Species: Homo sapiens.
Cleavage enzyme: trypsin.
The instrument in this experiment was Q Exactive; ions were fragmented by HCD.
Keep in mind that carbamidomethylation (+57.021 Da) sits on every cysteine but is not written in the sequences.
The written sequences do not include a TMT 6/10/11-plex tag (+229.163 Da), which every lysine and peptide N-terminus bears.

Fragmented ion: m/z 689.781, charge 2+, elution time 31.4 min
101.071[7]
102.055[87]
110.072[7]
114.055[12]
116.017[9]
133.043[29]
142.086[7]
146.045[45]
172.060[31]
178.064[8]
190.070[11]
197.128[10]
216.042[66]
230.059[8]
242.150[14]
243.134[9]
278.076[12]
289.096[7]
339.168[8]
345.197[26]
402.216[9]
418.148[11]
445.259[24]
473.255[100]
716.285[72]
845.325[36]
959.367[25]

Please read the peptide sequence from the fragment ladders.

The precursor, m/z 689.781 with charge state 2+, has neutral mass 1377.547 Da.

With a proton (1.007) as the starting point, the b ladder from the N-terminus reads:
b1 345.197: +344.190 = D with the terminal +229.16
b2 402.216: +57.019 = G
b3 473.255: +71.039 = A
b4 716.285: +243.030 = Y(+79.97)
b5 845.325: +129.040 = E
b6 959.367: +114.042 = N
From the last b ion to the whole peptide (MH+, less water): 401.18 = an unassigned stretch

From these steps alone: DGAY[+79.9663]EN[401.18 Da].

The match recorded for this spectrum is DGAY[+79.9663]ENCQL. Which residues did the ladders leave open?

401.18 Da is C[+57.0215]QL, whose residues add up to 401.173.
The peptide's calculated mass is 1377.547 Da.

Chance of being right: 0.99
What each peak is:
- Q immonium, 101.071
- E immonium, 102.055
- C(cam) immonium, 133.043
- Y(ph) immonium, 216.042
- y2-H2O, 242.150
- y2-NH3, 243.134
- CQ internal, 289.096
- b1, 345.197
- b2, 402.216
- a3, 445.259
- b3, 473.255
- b4, 716.285
- b5, 845.325
- b6, 959.367